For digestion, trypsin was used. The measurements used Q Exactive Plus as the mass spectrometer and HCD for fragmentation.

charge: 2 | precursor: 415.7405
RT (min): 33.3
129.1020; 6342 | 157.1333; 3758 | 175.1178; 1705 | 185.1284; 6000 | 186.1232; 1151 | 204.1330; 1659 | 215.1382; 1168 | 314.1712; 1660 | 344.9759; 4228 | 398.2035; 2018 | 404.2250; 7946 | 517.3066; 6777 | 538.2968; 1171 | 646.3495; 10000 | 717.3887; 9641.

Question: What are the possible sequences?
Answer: IAELGATR 99%

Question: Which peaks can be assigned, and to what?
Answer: 157.1333 a2 | 175.1178 y1 | 185.1284 b2 | 314.1712 b3 | 404.2250 y4 | 517.3066 y5 | 646.3495 y6 | 717.3887 y7

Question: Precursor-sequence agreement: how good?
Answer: We calculate m/z 415.7402, so the error is +0.8 ppm.

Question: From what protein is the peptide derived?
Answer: Large ribosomal subunit protein uL18 (rplR, Q9KP00), residues 18 to 25.